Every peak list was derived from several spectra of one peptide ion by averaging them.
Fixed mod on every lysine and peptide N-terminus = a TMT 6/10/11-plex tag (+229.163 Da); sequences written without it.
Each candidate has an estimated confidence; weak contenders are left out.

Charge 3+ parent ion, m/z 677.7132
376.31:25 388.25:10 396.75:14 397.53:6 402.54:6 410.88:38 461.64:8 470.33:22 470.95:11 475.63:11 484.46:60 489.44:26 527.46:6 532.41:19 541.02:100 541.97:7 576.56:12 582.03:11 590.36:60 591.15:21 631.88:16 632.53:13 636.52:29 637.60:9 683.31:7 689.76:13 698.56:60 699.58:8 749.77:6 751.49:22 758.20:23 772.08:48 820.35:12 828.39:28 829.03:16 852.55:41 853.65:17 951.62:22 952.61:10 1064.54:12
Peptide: MHANHFLVTDFLK
Match confidence: 99%
Mods: only the fixed ones
Chemical formula: C89[13C]8H149N21[15N]2O22S
Calculated monoisotopic mass: 2030.1177 Da
Explained intensity: 75%
Labelled peaks: [(376.31, "y1"), (410.88, "b5^2"), (470.33, "a2"), (484.46, "b6^2"), (489.44, "y2"), (541.02, "b7^2"), (590.36, "b8^2"), (631.88, "b9-H2O^2"), (636.52, "y3"), (637.60, "y3+i"), (683.31, "b4"), (698.56, "b10^2"), (751.49, "y4"), (772.08, "b11^2"), (820.35, "b5"), (828.39, "b12^2"), (852.55, "y5"), (853.65, "y5+i"), (951.62, "y6"), (952.61, "y6+i"), (1064.54, "y7")]

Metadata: The sample is from Zea mays. How were the ions fragmented? By CID. The fragment scans are low resolution (about ±0.5 m/z).